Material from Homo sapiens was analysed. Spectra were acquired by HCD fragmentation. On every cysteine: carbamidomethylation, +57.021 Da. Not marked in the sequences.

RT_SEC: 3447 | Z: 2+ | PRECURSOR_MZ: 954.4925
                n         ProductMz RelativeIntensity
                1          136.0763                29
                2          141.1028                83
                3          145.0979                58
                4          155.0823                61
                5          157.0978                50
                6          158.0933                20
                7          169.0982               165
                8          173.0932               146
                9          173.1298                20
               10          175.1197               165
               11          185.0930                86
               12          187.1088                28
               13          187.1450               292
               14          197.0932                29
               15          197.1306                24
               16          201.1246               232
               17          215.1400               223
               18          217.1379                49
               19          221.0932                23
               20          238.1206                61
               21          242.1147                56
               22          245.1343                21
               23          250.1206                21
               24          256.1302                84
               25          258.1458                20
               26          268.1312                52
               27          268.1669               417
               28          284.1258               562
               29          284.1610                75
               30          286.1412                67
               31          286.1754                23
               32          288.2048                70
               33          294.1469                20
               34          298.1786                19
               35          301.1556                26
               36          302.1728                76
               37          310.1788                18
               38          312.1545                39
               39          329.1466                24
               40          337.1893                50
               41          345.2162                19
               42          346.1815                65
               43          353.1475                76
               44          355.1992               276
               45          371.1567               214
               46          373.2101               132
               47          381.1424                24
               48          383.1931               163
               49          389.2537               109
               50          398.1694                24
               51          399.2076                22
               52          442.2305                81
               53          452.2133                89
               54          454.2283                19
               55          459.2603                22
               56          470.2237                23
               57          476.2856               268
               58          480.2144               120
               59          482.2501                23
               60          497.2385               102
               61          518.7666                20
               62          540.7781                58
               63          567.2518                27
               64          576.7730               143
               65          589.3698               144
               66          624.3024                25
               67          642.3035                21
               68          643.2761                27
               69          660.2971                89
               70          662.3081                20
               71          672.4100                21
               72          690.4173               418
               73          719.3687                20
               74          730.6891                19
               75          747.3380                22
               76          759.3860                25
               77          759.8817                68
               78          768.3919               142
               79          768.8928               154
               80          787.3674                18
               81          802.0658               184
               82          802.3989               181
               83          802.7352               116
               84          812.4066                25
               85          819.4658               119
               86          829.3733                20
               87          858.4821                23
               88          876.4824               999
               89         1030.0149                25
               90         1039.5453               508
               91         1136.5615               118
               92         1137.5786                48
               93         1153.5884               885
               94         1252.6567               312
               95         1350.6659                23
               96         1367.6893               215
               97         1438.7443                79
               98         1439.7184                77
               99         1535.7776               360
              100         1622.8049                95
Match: ATISPADVNYGETLSTLR
Reliability: 99%
Other contenders: none found
Formula: C82H134N22O30
Monoisotopic mass: 1906.9636 Da
Matched intensity: 81%
Bonds covered: 15 of 17
Protein: Kinesin-like protein KIF16B (KIF16B, Q96L93)
Residues: 333-350
Precursor neutral mass: 1906.970 Da
Fragment ions: y8 at 876.4824, y10 at 1153.5884, PAD internal at 284.1258, y9 at 1039.5453, y6 at 690.4173, b3-H2O at 268.1669, y14 at 1535.7776, y11 at 1252.6567, TI-CO internal at 187.1450, b4-H2O at 355.1992, y4 at 476.2856, IS internal at 201.1246, TI internal at 215.1400, y12 at 1367.6893, SPAD internal at 371.1567, PA internal at 169.0982, y1 at 175.1197, PADV internal at 383.1931, y14^2+ M+1 at 768.8928, b2 at 173.0932, y5 at 589.3698, y14^2+ at 768.3919, b4 at 373.2101, y7 at 819.4658, y10-NH3 at 1136.5615, y3 at 389.2537, PADVN internal at 497.2385, y15 at 1622.8049, PADVNY internal at 660.2971, SP internal at 185.0930, SPA internal at 256.1302, PA-CO internal at 141.1028, TIS internal at 302.1728, TIS-H2O internal at 284.1610, y2 at 288.2048, y14-NH3^2+ at 759.8817, ADV internal at 286.1412, b2-H2O at 155.0823, SPA-H2O internal at 238.1206, a2 at 145.0979, SP-CO internal at 157.0978, immonium Y at 136.0763, y14-H2O^2+ at 759.3860, TI-H2O internal at 197.1306, DVN internal at 329.1466, b3 at 286.1754, y12-NH3 at 1350.6659, YG internal at 221.0932, y4-NH3 at 459.2603, y6-H2O at 672.4100, IS-CO internal at 173.1298, y1-NH3 at 158.0933, ISP internal at 298.1786, a4 at 345.2162